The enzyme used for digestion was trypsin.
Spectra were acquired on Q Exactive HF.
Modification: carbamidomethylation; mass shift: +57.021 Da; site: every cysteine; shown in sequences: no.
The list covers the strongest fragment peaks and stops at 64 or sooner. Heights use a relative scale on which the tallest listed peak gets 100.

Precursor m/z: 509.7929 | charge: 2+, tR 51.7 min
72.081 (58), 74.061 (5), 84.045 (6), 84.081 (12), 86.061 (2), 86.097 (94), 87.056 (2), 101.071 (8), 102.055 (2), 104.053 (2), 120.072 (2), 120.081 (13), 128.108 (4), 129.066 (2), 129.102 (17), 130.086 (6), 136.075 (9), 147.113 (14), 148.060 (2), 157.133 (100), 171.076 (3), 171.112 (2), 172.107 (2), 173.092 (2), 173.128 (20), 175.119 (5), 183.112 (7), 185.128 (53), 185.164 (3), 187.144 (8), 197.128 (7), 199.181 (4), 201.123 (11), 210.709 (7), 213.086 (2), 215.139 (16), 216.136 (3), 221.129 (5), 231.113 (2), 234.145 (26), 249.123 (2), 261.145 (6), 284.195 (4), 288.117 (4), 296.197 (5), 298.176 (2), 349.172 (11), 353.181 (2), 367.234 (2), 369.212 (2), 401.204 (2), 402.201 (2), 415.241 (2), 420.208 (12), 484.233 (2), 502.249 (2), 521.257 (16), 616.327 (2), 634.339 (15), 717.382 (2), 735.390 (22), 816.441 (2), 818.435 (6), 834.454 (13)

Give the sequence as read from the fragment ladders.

The precursor ion (m/z 509.7929, charge 2+) has a neutral mass of 1017.571 Da.

y ions in order from the C-terminus, measured from water plus a proton (19.018):
y1 147.113: +128.095 = K
y2 234.145: +87.032 = S
y3 349.172: +115.027 = D
y4 420.208: +71.036 = A
y5 521.257: +101.049 = T
y6 634.339: +113.082 = L/I
y7 735.390: +101.051 = T
y8 834.454: +99.064 = V
Gap from the last y ion to MH+: 184.12 = a mass that would fit A + L/I

We read the b series from the N-terminus, starting from a proton (1.007):
b2 185.128: +184.121 = a mass that would fit A + L/I
b3 284.195: +99.067 = V

From these steps alone: [184.121]VTLTADSK. Any L could be I.

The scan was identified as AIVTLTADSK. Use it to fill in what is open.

The gap of 184.121 is AI, calculated 184.121.
Peptide mass: 1017.571 Da (calculated).

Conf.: 0.99
Peak labels:
- 72.08: immonium V
- 74.06: immonium T
- 84.08: immonium K-NH3
- 86.10: immonium L/I
- 129.10: y1-H2O+
- 130.09: y1-NH3+
- 147.11: y1+
- 157.13: a2+
- 173.09: int TA
- 173.13: int VT-CO
- 183.11: int VT-H2O
- 185.13: b2+
- 187.14: int TL-CO
- 197.13: int TL-H2O
- 201.12: int VT
- 215.14: int TL
- 216.14: y2-H2O+
- 234.15: y2+
- 284.20: b3+
- 288.12: int TAD
- 349.17: y3+
- 367.23: b4-H2O+
- 401.20: int LTAD
- 402.20: y4-H2O+
- 420.21: y4+
- 521.26: y5+
- 616.33: y6-H2O+
- 634.34: y6+
- 717.38: y7-H2O+
- 735.39: y7+
- 816.44: y8-H2O+
- 834.45: y8+